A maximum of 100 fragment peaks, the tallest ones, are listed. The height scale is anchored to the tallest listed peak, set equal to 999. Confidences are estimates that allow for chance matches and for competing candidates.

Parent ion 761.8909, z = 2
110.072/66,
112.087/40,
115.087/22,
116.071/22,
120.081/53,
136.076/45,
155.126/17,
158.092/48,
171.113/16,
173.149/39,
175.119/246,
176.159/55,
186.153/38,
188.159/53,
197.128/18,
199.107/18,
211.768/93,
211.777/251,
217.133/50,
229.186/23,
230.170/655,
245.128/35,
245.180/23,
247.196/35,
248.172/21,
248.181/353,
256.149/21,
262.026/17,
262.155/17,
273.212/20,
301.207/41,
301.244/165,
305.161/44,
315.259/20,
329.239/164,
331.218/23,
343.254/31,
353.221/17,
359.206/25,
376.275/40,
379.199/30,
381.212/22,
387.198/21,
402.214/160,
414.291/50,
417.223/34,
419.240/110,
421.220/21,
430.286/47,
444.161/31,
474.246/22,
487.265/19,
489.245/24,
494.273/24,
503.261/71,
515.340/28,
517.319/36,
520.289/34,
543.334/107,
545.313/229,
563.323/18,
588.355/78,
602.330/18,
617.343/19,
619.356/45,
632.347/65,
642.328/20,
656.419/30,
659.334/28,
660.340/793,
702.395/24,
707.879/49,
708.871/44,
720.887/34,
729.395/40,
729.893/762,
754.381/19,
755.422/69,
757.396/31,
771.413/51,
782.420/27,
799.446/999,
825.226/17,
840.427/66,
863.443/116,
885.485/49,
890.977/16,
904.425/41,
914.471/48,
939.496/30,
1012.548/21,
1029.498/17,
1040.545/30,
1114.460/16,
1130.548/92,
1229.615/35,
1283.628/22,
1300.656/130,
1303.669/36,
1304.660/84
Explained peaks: 175.119 -> y1; 419.240 -> y3; 520.289 -> y4; 619.356 -> y5; 863.443 -> y7; 329.239 -> b1; 430.286 -> b2; 545.313 -> b3; 660.340 -> b4; 757.396 -> b5; 904.425 -> b6; 158.092 -> y1-NH3; 305.161 -> y2-NH3; 402.214 -> y3-NH3; 503.261 -> y4-NH3; 602.330 -> y5-NH3; 702.395 -> y6-CH4SO; 799.446 -> y7-CH4SO; 914.471 -> y8-CH4SO; 1029.498 -> y9-CH4SO; 1130.548 -> y10-CH4SO; 642.328 -> b4-H2O; 840.427 -> b6-CH4SO; 939.496 -> b7-CH4SO; 1040.545 -> b8-CH4SO; 301.244 -> a1; 517.319 -> a3; 632.347 -> a4; 729.395 -> a5; 729.893 -> p-CH4SO 2+; 112.087 -> imm R-NH3; 120.081 -> imm F; 230.170 -> intact tag
Putative peptide: (tmt)-VTDDPM(ox)VTPFR
Estimated confidence: firm, 99%
Formula: C64[13C]4H108N15[15N]O21S
Precursor mass error: -1.8 ppm
Backbone bonds with an ion: 9 of 10
Order not shown by the fragments: P9-F10

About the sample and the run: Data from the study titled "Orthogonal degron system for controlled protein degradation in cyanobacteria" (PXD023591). Sample from Synechococcus elongatus PCC 7942 = FACHB-805. The sample: strain: PCC 7942; method: TMT labelling, nanoLC-MS/MS Q Exactive HF-X, HCD DDA; mixed conditions: uninduced, 2 h induced, 4 h induced degron system (3 replicates each). The digest was prepared with trypsin.